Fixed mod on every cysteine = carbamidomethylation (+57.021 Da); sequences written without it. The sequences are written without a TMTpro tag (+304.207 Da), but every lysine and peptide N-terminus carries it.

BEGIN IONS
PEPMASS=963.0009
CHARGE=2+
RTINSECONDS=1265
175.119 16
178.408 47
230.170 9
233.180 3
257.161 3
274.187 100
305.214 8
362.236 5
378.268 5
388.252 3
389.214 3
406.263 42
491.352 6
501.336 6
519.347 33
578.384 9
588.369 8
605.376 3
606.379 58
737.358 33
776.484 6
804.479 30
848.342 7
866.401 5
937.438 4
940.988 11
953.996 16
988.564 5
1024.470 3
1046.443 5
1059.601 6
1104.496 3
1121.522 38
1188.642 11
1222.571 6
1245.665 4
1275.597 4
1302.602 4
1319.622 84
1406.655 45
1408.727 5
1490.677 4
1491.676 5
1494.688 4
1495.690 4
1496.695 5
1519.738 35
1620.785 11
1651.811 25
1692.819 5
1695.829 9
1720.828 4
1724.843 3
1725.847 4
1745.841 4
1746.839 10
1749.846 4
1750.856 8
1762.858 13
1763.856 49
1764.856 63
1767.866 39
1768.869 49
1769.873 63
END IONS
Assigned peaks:
* 175.119 = y1
* 257.161 = y2-NH3
* 274.187 = y2
* 305.214 = cleaved tag
* 378.268 = a1
* 389.214 = y3
* 406.263 = b1
* 491.352 = a2
* 501.336 = b2-H2O
* 519.347 = b2
* 578.384 = a3
* 588.369 = b3-H2O
* 606.379 = b3
* 737.358 = y6
* 776.484 = a5
* 804.479 = b5
* 866.401 = y7
* 937.438 = y8
* 953.996 = precursor-H2O^2+
* 988.564 = b7
* 1024.470 = y9
* 1059.601 = b8
* 1104.496 = y10-NH3
* 1121.522 = y10
* 1188.642 = b9
* 1222.571 = y11
* 1245.665 = b10
* 1302.602 = y12-NH3
* 1319.622 = y12
* 1406.655 = y13
* 1408.727 = b11
* 1519.738 = y14
* 1651.811 = b13
Ranking:
1. TLSPTPSAEGYQDVR (confident, 99%)
Mods: only the fixed ones; Formula: C77[13C]7H134N20[15N]2O29; Explained intensity: 59%; Backbone bonds with an ion: 14 of 14; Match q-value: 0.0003; Taxon: Homo sapiens; Residues whose order the peaks leave open: none

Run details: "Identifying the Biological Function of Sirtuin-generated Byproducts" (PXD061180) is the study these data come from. This sample is of Homo sapiens origin. Proteolysis was carried out with trypsin. The fragmentation method was HCD, and the measurements were made on Orbitrap Fusion Lumos.